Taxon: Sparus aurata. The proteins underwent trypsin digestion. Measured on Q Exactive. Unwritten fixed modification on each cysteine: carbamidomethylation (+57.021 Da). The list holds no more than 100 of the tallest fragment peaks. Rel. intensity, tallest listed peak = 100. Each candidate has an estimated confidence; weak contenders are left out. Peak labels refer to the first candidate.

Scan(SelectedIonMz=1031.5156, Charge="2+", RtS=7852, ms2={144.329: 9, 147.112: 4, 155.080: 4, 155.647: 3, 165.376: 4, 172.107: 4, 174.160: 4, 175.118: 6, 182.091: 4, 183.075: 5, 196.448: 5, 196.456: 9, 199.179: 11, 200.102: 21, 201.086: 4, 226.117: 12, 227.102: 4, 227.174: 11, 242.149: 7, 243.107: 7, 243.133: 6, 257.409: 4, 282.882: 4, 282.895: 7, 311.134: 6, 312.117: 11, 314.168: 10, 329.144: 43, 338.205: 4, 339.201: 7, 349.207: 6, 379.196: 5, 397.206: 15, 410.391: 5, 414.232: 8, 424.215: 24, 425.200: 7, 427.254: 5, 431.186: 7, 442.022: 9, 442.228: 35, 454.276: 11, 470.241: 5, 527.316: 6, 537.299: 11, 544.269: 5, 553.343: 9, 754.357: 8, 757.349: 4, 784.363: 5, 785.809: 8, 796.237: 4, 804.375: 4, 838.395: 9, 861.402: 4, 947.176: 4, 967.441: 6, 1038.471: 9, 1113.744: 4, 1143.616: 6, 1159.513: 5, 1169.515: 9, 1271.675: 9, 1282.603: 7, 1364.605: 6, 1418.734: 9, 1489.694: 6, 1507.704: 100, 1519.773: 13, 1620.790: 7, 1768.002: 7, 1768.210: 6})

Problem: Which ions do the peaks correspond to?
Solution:
147.112 → y1 +K
349.207 → y3 +TT
838.395 → y7
967.441 → y8 +E
1038.471 → y9 +A
1169.515 → y10 +M
1282.603 → y11 +L
1507.704 → y13 +PQ
754.357 → y13++
1620.790 → y14 +I
200.102 → b2 +QA
329.144 → b3 +E
442.228 → b4 +I
1489.694 → y13-H2O
182.091 → b2-H2O
183.075 → b2-NH3
311.134 → b3-H2O
312.117 → b3-NH3
424.215 → b4-H2O
425.200 → b4-NH3
537.299 → b5-H2O
172.107 → a2
414.232 → a4
199.179 → int(II-CO)
201.086 → int(AE)
226.117 → int(PQ)
227.174 → int(II)
242.149 → int(QL)
243.133 → int(EI)
314.168 → int(AEI)
339.201 → int(IPQ)
427.254 → int(AEII)
470.241 → int(PQLM)

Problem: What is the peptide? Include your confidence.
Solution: QAEIIPQLMAECESITTK
Certainty: confident, 99%

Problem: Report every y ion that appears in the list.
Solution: y1, y3, y7, y8, y9, y10, y11, y13 and y14.